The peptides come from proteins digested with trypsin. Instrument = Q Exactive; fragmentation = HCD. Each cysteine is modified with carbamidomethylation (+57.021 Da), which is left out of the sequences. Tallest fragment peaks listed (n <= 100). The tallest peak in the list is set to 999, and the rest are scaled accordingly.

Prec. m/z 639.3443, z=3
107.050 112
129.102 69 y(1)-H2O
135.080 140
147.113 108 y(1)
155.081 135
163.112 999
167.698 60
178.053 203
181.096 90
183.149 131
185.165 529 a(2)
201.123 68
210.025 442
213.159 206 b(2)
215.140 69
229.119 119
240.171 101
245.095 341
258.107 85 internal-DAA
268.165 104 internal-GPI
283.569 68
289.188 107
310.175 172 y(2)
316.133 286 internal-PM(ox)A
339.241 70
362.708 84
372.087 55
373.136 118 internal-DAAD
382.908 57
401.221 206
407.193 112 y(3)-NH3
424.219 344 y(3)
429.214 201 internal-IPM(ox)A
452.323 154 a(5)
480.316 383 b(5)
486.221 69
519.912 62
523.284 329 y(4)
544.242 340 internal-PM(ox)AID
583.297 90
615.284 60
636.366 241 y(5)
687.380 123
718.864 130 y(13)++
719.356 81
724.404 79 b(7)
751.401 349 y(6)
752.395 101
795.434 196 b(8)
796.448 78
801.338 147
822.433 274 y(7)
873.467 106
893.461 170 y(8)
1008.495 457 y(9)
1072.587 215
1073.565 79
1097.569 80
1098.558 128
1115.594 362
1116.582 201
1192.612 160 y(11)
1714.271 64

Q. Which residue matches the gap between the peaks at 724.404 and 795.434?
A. The observed gap, 71.030, agrees with the residue mass of alanine (A), 71.037.

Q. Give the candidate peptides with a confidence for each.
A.
- LVGPIPM(ox)AIDAADIVNYK: firm